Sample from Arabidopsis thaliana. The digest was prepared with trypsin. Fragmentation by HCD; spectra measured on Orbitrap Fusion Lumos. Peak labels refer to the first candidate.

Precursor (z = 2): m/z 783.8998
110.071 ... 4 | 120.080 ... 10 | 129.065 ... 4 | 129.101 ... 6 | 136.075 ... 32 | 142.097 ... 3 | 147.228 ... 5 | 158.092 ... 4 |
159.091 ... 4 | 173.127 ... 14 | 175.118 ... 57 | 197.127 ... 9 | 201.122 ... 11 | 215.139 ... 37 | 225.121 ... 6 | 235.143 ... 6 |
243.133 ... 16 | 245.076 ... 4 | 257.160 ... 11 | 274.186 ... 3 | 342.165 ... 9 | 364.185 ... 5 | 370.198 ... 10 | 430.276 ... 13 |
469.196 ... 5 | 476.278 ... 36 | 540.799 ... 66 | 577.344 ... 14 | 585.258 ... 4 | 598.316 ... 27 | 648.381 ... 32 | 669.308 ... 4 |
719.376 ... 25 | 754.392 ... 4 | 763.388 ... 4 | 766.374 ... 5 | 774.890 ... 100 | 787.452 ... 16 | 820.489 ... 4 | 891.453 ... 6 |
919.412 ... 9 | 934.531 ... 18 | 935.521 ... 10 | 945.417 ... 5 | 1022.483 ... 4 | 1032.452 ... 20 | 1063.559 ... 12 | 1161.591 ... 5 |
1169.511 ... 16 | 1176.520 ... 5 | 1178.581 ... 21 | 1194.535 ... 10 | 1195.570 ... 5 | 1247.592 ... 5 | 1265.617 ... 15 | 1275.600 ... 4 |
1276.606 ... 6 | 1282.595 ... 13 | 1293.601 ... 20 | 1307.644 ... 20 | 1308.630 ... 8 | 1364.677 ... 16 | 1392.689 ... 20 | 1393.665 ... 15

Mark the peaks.
- imm F, 120.080
- y1-NH3, 158.092
- y1, 175.118
- a2, 215.139
- b2-H2O, 225.121
- b2, 243.133
- int(ED), 245.076
- y2-NH3, 257.160
- y2, 274.186
- y4, 430.276
- b4-H2O, 469.196
- y8^2+, 476.278
- y9^2+, 540.799
- y5, 577.344
- y10^2+, 598.316
- y6, 648.381
- y12^2+, 719.376
- precursor-H2O^2+, 774.890
- y7-NH3, 787.452
- b7, 919.412
- y8-NH3, 934.531
- y9-NH3, 1063.559
- b10-H2O, 1176.520
- y10-NH3, 1178.581
- b10, 1194.535
- a11, 1265.617
- b11-H2O, 1275.600
- b11-H2O isotope, 1276.606
- b11, 1293.601
- y11-NH3, 1307.644

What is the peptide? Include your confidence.
ELEDEFRAFGVVR [0.99]

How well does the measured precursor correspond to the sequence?
m/z (calc) = 783.8992; error = +0.8 ppm.

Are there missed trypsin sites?
1 skipped, after R7.

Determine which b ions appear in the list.
b2, b7, b10 and b11.